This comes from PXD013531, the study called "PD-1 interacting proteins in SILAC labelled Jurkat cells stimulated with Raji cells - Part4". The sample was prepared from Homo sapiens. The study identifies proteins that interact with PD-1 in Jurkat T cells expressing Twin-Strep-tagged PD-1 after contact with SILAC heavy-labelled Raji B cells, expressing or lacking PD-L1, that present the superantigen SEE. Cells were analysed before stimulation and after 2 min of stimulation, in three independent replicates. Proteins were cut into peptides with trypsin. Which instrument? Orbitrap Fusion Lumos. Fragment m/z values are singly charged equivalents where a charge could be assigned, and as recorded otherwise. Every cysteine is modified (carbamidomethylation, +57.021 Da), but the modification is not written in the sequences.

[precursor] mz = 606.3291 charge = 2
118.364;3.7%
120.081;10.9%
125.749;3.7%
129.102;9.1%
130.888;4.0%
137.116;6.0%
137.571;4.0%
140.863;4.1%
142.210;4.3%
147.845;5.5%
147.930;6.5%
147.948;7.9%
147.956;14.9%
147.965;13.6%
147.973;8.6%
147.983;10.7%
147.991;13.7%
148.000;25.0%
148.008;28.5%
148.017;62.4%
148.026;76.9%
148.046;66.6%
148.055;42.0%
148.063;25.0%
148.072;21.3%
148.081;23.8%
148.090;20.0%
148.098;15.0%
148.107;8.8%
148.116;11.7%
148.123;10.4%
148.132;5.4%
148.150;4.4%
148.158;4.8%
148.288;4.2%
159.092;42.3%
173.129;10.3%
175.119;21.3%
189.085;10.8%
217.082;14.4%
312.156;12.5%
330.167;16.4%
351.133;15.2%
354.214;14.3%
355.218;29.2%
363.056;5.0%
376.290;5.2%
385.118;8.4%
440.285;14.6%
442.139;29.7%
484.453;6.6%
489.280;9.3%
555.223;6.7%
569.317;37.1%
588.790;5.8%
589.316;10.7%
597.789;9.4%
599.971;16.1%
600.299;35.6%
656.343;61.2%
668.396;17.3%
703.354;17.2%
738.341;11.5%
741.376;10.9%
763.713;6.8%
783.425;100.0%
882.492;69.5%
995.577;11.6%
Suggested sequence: ESIVDVEGVVR(+10)
Confidence: 99%
Not ruled out: nothing close
PTMs: a heavy SILAC label on R11
Error: +0.3 ppm
Bond coverage: 5 of 10
Protein match: Aspartate--tRNA ligase, cytoplasmic (DARS1, P14868)
Protein positions: 111-121
Protein's organism: Homo sapiens
Neutral mass: 1210.644 Da
Marked peaks:
mz,ion
189.085,a2
217.082,b2
312.156,b3-H2O
330.167,b3
440.285,y4
668.396,y6
783.425,y7
882.492,y8
995.577,y9